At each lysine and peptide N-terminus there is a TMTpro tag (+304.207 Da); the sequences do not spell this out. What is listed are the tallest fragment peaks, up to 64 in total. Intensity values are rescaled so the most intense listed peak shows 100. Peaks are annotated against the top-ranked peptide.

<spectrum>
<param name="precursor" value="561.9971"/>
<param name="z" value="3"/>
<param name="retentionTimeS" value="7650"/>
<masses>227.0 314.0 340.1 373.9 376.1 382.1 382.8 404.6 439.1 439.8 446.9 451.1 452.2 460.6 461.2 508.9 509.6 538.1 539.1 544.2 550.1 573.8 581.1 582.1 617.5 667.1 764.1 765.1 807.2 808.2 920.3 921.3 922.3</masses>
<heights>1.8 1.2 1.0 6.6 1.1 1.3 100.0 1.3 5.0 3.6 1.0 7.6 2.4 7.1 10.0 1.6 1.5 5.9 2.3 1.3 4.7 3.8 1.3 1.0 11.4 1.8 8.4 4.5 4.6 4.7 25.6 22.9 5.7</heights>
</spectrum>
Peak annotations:
382.8	y(4)^2
439.1	y(5)^2
451.1	y(1)
452.2	y(1)+i
461.2	b(5)^2
538.1	y(2)
539.1	y(2)+i
573.8	b(7)^2
617.5	b(8)^2
764.1	y(4)
765.1	y(4)+i
807.2	b(4)
920.3	b(5)
Potential peptides: {"LYPELPESK": "99%"}
Elemental formula: C66[13C]14H128N12[15N]4O22 | Calculated monoisotopic mass: 1682.9740 Da | Precursor error: -2.7 ppm | Neutral mass: 1682.969 Da

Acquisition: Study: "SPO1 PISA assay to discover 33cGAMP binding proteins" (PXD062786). Derived from Bacillus phage SPO1. Recorded for this sample: material: phage-infected cell lysate; extract: soluble protein after heat treatment (PISA); multiplexed conditions: buffer control, 3′3′-cGAMP 200 µM, 3′3′-cGG 200 µM; heat gradient 48–58 °C. Digestion protease: trypsin. The mass spectrometer used was Orbitrap Eclipse, with CID as the fragmentation method. MS2 resolution: low (0.5 m/z tolerance).